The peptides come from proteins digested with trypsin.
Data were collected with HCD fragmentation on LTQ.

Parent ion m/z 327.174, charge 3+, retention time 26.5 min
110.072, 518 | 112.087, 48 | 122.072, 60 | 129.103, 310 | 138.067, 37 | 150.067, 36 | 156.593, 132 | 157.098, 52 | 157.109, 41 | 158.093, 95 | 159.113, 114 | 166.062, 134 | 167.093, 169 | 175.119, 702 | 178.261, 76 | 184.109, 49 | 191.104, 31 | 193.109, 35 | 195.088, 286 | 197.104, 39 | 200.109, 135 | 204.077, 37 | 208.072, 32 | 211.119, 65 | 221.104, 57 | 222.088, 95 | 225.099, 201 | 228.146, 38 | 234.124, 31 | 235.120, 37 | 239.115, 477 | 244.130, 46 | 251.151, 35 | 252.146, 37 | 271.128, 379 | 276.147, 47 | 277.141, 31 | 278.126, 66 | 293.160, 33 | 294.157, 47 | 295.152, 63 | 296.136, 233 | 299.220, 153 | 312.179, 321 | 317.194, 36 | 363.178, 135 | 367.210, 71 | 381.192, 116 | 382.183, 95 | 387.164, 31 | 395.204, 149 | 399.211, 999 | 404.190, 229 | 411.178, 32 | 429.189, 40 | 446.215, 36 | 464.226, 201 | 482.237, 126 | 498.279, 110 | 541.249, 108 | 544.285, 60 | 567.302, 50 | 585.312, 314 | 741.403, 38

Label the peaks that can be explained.
imm H (110.07) | imm R-NH3 (112.09) | int(GV-CO) (129.10) | y2^2 (156.59) | int(GV) (157.10) | y1-H2O (157.11) | y1-NH3 (158.09) | int(HG-CO) (167.09) | y1 (175.12) | y3-H2O^2 (191.10) | int(HG) (195.09) | int(SH-CO) (197.10) | y3^2 (200.11) | a2 (211.12) | b2-H2O (221.10) | int(SH) (225.10) | b2 (239.12) | int(GVS) (244.13) | b3-H2O (278.13) | y5^2 (293.16) | int(HGV) (294.16) | y2-NH3 (295.15) | b3 (296.14) | y2 (312.18) | a4 (367.21) | int(HGVS) (381.19) | y3-NH3 (382.18) | b4 (395.20) | y3 (399.21) | b5-H2O (464.23) | b5 (482.24) | y4 (498.28) | y5-H2O (567.30) | y5 (585.31) | y7 (741.40)

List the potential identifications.
1) THGVSVSHR | confident

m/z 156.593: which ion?
Assignment for m/z 156.593: y2^2, i.e. the last 2 residues (HR), charge 2+.